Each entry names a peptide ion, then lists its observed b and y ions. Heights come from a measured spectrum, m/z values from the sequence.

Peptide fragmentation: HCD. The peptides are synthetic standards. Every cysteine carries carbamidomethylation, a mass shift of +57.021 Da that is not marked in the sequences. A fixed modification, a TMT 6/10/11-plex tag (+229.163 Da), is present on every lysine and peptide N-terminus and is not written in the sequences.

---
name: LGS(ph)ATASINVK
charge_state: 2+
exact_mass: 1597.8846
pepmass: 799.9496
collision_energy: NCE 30
mass_to_charge: [343.25, 376.28, 400.28, 475.34, 589.39, 702.47, 739.36, 789.50, 860.54, 961.59, 1032.63, 1124.56, 1223.62, 1256.64]
RelativeIntensity: [68, 100, 23, 22, 34, 13, 5, 21, 22, 15, 33, 5, 7, 11]
label: ["b1", "y1", "b2", "y2", "y3", "y4", "b5", "y5", "y6", "y7", "y8", "b9", "b10", "y10"]

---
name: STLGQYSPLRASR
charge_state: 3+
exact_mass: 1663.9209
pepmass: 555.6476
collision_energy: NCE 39
mass_to_charge: [175.12, 245.15, 262.15, 317.20, 333.19, 350.22, 393.73, 418.25, 475.26, 531.33, 539.29, 567.80, 588.36, 602.37, 624.35, 666.88, 674.87, 699.43, 702.40, 716.41, 745.91, 786.46, 879.48, 949.52, 966.51, 1134.60]
RelativeIntensity: [74, 2, 9, 19, 27, 36, 13, 62, 9, 67, 7, 19, 70, 2, 16, 12, 19, 12, 3, 100, 24, 5, 10, 5, 7, 3]
label: ["y1", "y4(2+)", "y2", "b1", "y3", "y6(2+)", "y7(2+)", "b2", "y8(2+)", "b3", "y9(2+)", "y10(2+)", "b4", "y5", "y11(2+)", "b10(2+)", "y12(2+)", "y6", "b11(2+)", "b5", "b12(2+)", "y7", "b6", "y8", "b7", "y10"]

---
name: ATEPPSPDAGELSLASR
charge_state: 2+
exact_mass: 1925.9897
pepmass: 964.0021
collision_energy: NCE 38
mass_to_charge: [175.12, 262.15, 301.21, 333.19, 402.26, 446.27, 531.30, 533.30, 558.29, 601.80, 628.35, 646.39, 650.33, 698.86, 725.40, 775.43, 812.44, 832.45, 903.49, 1018.52, 1024.51, 1095.55, 1115.57, 1152.57, 1202.60, 1281.62, 1299.65, 1396.71, 1525.75, 1626.80, 1752.89]
RelativeIntensity: [18, 4, 46, 5, 49, 5, 100, 8, 7, 1, 15, 20, 2, 24, 1, 2, 15, 8, 64, 4, 7, 2, 15, 1, 8, 4, 15, 49, 2, 4, 2]
label: ["y1", "y2", "b1", "y3", "b2", "y4", "b3", "y5", "y11(2+)", "y12(2+)", "b4", "y6", "y13(2+)", "y14(2+)", "b5", "y7", "b6", "y8", "y9", "y10", "b8", "b9", "y11", "b10", "y12", "b11", "y13", "y14", "y15", "y16", "b16"]

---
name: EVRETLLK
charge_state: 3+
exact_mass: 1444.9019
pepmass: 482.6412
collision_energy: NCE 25
mass_to_charge: [245.18, 301.73, 307.69, 359.21, 372.22, 376.28, 422.74, 458.28, 479.28, 489.36, 535.82, 544.36, 602.44, 703.49, 832.53]
RelativeIntensity: [8, 3, 26, 50, 27, 62, 16, 7, 16, 67, 32, 100, 24, 18, 12]
label: ["y2(2+)", "y3(2+)", "b3(2+)", "b1", "b4(2+)", "y1", "b5(2+)", "b2", "b6(2+)", "y2", "b7(2+)", "y7(2+)", "y3", "y4", "y5"]

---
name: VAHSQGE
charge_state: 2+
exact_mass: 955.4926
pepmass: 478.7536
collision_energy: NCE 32
mass_to_charge: [148.06, 205.08, 312.69, 329.24, 333.14, 376.72, 400.28, 405.23, 420.17, 537.33, 557.23, 624.37]
RelativeIntensity: [11, 12, 68, 17, 15, 100, 67, 84, 10, 98, 5, 49]
label: ["y1", "y2", "b4(2+)", "b1", "y3", "b5(2+)", "b2", "b6(2+)", "y4", "b3", "y5", "b4"]